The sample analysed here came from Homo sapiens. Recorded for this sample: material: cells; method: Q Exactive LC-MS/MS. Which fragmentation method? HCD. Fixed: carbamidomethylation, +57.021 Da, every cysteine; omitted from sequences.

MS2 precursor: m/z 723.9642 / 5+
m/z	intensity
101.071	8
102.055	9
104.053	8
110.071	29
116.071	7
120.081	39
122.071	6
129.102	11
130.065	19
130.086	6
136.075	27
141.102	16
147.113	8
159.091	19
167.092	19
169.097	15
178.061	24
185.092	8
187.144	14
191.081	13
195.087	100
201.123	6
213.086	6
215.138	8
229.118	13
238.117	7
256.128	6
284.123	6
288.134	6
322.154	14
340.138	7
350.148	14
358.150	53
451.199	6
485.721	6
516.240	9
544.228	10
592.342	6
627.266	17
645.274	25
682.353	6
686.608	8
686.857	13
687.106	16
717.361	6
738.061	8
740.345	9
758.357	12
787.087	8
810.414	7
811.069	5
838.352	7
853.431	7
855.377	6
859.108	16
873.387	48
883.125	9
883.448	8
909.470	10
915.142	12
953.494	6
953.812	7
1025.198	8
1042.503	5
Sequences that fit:
1) GHYWTIDPASEFMFEEGSFRRRPRGFRRK (highly likely)
Modifications: none
Calculated mass: 3614.7854 Da
Bond coverage: 11 of 28
Precursor neutral mass: 3614.785 Da
Stretches of unproven order: G1-H2, S10-E11, M13-R28
Peak identities:
195.09: b2
358.15: b3
873.39: b7
120.08: immonium F
110.07: immonium H
136.08: immonium Y
645.27: b5
159.09: immonium W
167.09: a2
627.27: b5-H2O
859.11: y20^3
141.10: PA-CO internal
169.10: PA internal
187.14: TI-CO internal
350.15: YW internal
322.15: YW-CO internal
229.12: ID internal
915.14: y22^3
758.36: b6
129.10: y1-H2O
544.23: b4
740.35: b6-H2O
102.06: immonium E
516.24: WTID internal
147.11: y1
787.09: y18^3
185.09: DP-CO internal
104.05: immonium M
215.14: TI internal
738.06: y17^3
340.14: b3-H2O
238.12: PAS-H2O internal
288.13: WT internal
451.20: YWT internal
130.09: y1-NH3
256.13: PAS internal
213.09: DP internal
201.12: ID-CO internal
284.12: DPA internal
855.38: b7-H2O
485.72: b8^2